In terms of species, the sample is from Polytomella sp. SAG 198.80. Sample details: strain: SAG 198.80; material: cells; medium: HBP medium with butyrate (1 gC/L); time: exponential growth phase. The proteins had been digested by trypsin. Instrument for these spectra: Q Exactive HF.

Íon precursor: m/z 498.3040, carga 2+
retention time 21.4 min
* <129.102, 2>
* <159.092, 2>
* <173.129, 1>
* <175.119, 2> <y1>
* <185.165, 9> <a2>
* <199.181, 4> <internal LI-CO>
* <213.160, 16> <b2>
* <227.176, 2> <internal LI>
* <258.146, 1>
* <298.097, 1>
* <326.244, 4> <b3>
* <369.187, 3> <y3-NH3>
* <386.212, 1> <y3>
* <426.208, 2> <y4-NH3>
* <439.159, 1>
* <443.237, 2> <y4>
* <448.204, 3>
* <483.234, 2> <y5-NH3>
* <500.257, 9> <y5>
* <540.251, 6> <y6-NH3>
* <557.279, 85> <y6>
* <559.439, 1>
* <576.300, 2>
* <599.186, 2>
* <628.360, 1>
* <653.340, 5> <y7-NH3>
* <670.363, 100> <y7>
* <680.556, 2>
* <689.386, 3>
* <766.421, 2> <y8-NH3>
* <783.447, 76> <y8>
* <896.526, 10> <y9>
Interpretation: VLILGGGPNR
Estimated confidence: 99%
Mods: none | Formula: C44H78N14O12 | Calculated mass: 994.5924 Da | Precursor mass error: +1.1 ppm | Bonds covered: 8 of 9 | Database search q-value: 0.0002 | Order taken from the database: P8-N9